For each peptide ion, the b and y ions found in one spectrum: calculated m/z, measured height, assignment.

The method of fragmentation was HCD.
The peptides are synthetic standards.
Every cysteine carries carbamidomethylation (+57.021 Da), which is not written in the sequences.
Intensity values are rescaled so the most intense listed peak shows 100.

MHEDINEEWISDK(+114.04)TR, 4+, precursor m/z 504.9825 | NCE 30
(175.119, 12) <y1>
(269.107, 16) <b2>
(276.167, 12) <y2>
(360.685, 11) <y5²⁺>
(398.149, 7) <b3>
(417.227, 11) <y6²⁺>
(502.251, 4) <y11³⁺>
(510.267, 10) <y7²⁺>
(513.176, 48) <b4>
(518.305, 14) <y3>
(574.788, 19) <y8²⁺>
(626.260, 22) <b5>
(633.331, 24) <y4>
(720.363, 100) <y5>
(740.303, 12) <b6>
(833.448, 25) <y6>
(869.346, 4) <b7>
(998.388, 6) <b8>
(1019.527, 7) <y7>

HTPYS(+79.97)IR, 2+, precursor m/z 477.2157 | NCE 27
(175.119, 12) <y1>
(239.114, 100) <b2>
(288.203, 20) <y2>
(358.162, 2) <y5²⁺>
(408.686, 2) <y6²⁺>
(455.201, 2) <y3>
(715.317, 31) <y5>
(816.365, 6) <y6>

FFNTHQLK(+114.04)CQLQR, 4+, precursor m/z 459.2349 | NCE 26
(175.119, 19) <y1>
(295.144, 20) <b2>
(303.178, 54) <y2>
(324.150, 6) <b5²⁺>
(352.679, 6) <y5²⁺>
(377.530, 5) <b8³⁺>
(416.262, 46) <y3>
(473.748, 15) <y6²⁺>
(475.918, 14) <y10³⁺>
(513.932, 63) <y11³⁺>
(530.290, 12) <y7²⁺>
(544.320, 25) <y4>
(562.955, 100) <y12³⁺>
(662.849, 12) <y9²⁺>
(704.351, 44) <y5>
(713.373, 23) <y10²⁺>
(770.394, 19) <y11²⁺>

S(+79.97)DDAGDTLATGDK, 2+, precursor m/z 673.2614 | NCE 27
(147.113, 4) <y1>
(262.140, 4) <y2>
(283.033, 4) <b2>
(319.161, 17) <y3>
(398.060, 17) <b3>
(420.209, 30) <y4>
(469.097, 4) <b4>
(491.246, 25) <y5>
(532.249, 3) <y11²⁺>
(604.330, 14) <y6>
(705.378, 28) <y7>
(820.405, 27) <y8>
(877.426, 100) <y9>
(948.463, 55) <y10>
(1063.490, 13) <y11>

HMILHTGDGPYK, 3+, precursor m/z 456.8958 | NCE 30
(147.113, 43) <y1>
(269.107, 44) <b2>
(310.176, 9) <y2>
(316.671, 28) <b5²⁺>
(367.194, 15) <b6²⁺>
(369.177, 3) <y7²⁺>
(382.191, 35) <b3>
(395.705, 3) <b7²⁺>
(407.229, 14) <y3>
(437.706, 9) <y8²⁺>
(453.219, 22) <b8²⁺>
(464.250, 49) <y4>
(481.729, 100) <b9²⁺>
(494.248, 9) <y9²⁺>
(495.275, 58) <b4>
(530.256, 24) <b10²⁺>
(550.790, 5) <y10²⁺>
(579.277, 9) <y5>
(611.787, 9) <b11²⁺>
(616.311, 12) <y11²⁺>
(632.334, 9) <b5>
(636.299, 37) <y6>
(737.346, 51) <y7>
(874.405, 9) <y8>
(962.451, 5) <b9>

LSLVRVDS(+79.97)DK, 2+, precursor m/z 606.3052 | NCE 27
(147.113, 100) <y1>
(201.123, 44) <b2>
(262.140, 38) <y2>
(429.138, 17) <y3>
(506.247, 18) <y8²⁺>
(549.763, 36) <y9²⁺>
(569.377, 17) <b5>
(668.445, 21) <b6>
(783.472, 39) <b7>
(1011.487, 11) <y8>

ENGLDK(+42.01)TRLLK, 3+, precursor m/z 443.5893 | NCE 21
(147.113, 3) <y1>
(244.093, 2) <b2>
(260.197, 1) <y2>
(265.195, 2) <y4²⁺>
(315.719, 7) <y5²⁺>
(373.281, 1) <y3>
(400.771, 19) <y6²⁺>
(458.285, 100) <y7²⁺>
(514.827, 11) <y8²⁺>
(543.338, 61) <y9²⁺>
(600.359, 7) <y10²⁺>

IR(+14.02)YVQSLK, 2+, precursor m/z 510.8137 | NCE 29
(147.113, 72) <y1>
(260.197, 20) <y2>
(284.208, 3) <b2>
(337.703, 16) <b5²⁺>
(347.229, 19) <y3>
(381.219, 21) <b6²⁺>
(454.272, 1) <y7²⁺>
(475.287, 6) <y4>
(546.340, 16) <b4>
(674.398, 36) <b5>
(737.419, 15) <y6>
(761.430, 100) <b6>
(874.515, 88) <b7>

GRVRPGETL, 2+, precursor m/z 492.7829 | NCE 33
(132.102, 55) <y1>
(214.130, 27) <b2>
(233.150, 82) <y2>
(235.153, 9) <b4²⁺>
(376.712, 100) <b7²⁺>
(386.222, 18) <y7²⁺>
(419.214, 18) <y4>
(427.236, 36) <b8²⁺>
(464.272, 18) <y8²⁺>
(469.299, 27) <b4>
(516.266, 64) <y5>
(672.367, 27) <y6>
(771.436, 73) <y7>

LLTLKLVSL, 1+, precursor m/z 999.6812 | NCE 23
(328.223, 3) <b3>
(441.307, 4) <b4>
(559.381, 6) <y5>
(569.402, 11) <b5>
(672.465, 2) <y6>
(682.486, 37) <b6>
(773.513, 3) <y7>
(781.555, 100) <b7>
(868.587, 30) <b8>

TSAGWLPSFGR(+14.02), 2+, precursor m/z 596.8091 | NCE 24
(189.087, 5) <b2>
(260.124, 3) <b3>
(317.146, 5) <b4>
(438.740, 1) <y7²⁺>
(480.257, 1) <y4>
(502.769, 5) <y9²⁺>
(503.225, 10) <b5>
(546.285, 2) <y10²⁺>
(577.309, 100) <y5>
(616.309, 17) <b6>
(690.393, 40) <y6>
(876.473, 12) <y7>
(933.494, 18) <y8>
(1004.531, 9) <y9>

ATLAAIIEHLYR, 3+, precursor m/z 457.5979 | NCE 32
(173.092, 27) <b2>
(175.119, 15) <y1>
(286.176, 8) <b3>
(294.666, 15) <y4²⁺>
(338.182, 16) <y2>
(357.213, 2) <b4>
(359.188, 10) <y5²⁺>
(415.730, 36) <y6²⁺>
(451.266, 19) <y3>
(472.272, 33) <y7²⁺>
(507.790, 35) <y8²⁺>
(543.309, 42) <y9²⁺>
(588.325, 58) <y4>
(599.851, 12) <y10²⁺>
(717.368, 83) <y5>
(830.452, 100) <y6>
(943.536, 26) <y7>
(1014.573, 21) <y8>
(1085.610, 14) <y9>

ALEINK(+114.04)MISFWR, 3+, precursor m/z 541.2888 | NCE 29
(175.119, 8) <y1>
(185.128, 27) <b2>
(298.153, 1) <y4²⁺>
(314.171, 13) <b3>
(354.695, 2) <y5²⁺>
(361.198, 13) <y2>
(392.222, 1) <b6²⁺>
(427.255, 3) <b4>
(508.267, 18) <y3>
(541.284, 12) <y7²⁺>
(595.299, 100) <y4>
(598.306, 16) <y8²⁺>
(654.848, 9) <y9²⁺>
(708.383, 56) <y5>
(719.369, 9) <y10²⁺>
(783.436, 7) <b6>
(839.423, 31) <y6>
(914.476, 12) <b7>
(1081.561, 6) <y7>
(1195.604, 5) <y8>

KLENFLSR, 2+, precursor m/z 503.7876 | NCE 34
(175.119, 34) <y1>
(242.186, 14) <b2>
(262.151, 12) <y2>
(371.229, 7) <b3>
(375.235, 14) <y3>
(522.303, 18) <y4>
(632.340, 2) <b5>
(636.346, 39) <y5>
(765.389, 100) <y6>
(878.473, 82) <y7>